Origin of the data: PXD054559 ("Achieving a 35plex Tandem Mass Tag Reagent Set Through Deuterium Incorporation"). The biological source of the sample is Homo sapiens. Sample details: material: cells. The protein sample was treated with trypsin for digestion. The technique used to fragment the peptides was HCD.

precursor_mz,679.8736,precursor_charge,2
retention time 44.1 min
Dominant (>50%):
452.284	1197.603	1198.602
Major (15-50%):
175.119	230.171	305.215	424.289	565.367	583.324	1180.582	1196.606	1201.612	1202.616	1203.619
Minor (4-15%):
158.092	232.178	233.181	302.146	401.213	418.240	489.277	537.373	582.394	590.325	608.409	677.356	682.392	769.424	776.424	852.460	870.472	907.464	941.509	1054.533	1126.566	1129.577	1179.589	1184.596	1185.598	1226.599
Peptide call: [+304.2071]-FMVSTAVGSR
Estimated probability: 99%
Mods: a TMTpro tag on the N-terminus; Elemental formula: C53[13C]7H100N14[15N]2O17S; Calculated mass: 1357.7349 Da; Mass error: -1.6 ppm; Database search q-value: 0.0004; Organism: Homo sapiens; Measured neutral mass: 1357.733 Da; Order not shown by the fragments: V7-S9
What each peak is: 158.09 [y(1)-NH3], 175.12 [y(1)], 302.15 [y(3)-NH3], 305.22 [tag ion], 401.21 [y(4)-NH3], 418.24 [y(4)], 424.29 [a(1)], 452.28 [b(1)], 489.28 [y(5)], 583.32 [b(2)], 590.33 [y(6)], 677.36 [y(7)], 682.39 [b(3)], 769.42 [b(4)], 776.42 [y(8)], 852.46 [b(5)-H2O], 870.47 [b(5)], 907.46 [y(9)], 941.51 [b(6)]